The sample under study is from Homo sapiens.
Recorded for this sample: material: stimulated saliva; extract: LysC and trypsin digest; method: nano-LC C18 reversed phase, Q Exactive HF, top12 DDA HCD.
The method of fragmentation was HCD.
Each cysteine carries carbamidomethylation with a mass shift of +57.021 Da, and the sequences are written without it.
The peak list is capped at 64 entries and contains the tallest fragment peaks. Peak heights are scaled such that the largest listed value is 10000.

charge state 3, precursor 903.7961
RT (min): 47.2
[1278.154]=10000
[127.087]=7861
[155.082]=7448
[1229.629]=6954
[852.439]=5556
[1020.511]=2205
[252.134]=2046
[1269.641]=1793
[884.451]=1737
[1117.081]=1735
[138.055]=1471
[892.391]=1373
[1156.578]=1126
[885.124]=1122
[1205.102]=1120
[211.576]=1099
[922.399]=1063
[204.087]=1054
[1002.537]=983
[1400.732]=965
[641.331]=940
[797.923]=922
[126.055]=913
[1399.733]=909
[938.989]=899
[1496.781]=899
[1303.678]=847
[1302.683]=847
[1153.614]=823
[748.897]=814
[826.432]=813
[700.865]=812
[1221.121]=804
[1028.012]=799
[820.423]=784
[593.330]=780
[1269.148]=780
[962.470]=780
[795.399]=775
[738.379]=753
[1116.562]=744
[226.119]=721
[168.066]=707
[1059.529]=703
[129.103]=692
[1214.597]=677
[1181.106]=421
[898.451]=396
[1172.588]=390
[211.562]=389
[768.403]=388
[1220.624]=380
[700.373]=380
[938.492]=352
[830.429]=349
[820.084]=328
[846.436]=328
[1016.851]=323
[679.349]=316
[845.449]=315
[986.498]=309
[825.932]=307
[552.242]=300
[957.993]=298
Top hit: GPPPQGGN[+0.9840]KPQGPPPPGKPQGPPPQGDK, probability 0.90
Calculated mass: 2708.3671 Da
Bond coverage: 14 of 27
Measured neutral mass: 2708.366 Da
Stretches of unproven order: G1-P2, G6-N8, P10-Q11, G12-P13, P16-K18, P19-Q20, P23-K28
Annotated peaks:
- 127.087: a2
- 129.103: y1-H2O
- 155.082: b2
- 226.119: int(PQ)
- 252.134: b3
- 552.242: int(PPQGGN[+0.9840])
- 641.331: y6
- 700.373: y14++
- 738.379: y7
- 748.897: y15++
- 795.399: y8
- 820.084: y25+++
- 820.423: y25+++ M+1
- 825.932: y17++
- 845.449: b18++
- 852.439: y26+++
- 938.492: y19++
- 957.993: b20++
- 986.498: b21++
- 1002.537: y20++
- 1020.511: y10
- 1059.529: b11
- 1117.081: y23++
- 1172.588: y24-NH3++
- 1181.106: y24++
- 1220.624: y25-H2O++
- 1221.121: y25-NH3++
- 1229.629: y25++
- 1269.148: y26-H2O++
- 1269.641: y26-NH3++
- 1278.154: y26++
- 1302.683: y13
- 1303.678: y13 M+1
- 1399.733: y14
- 1400.732: y14 M+1
- 1496.781: y15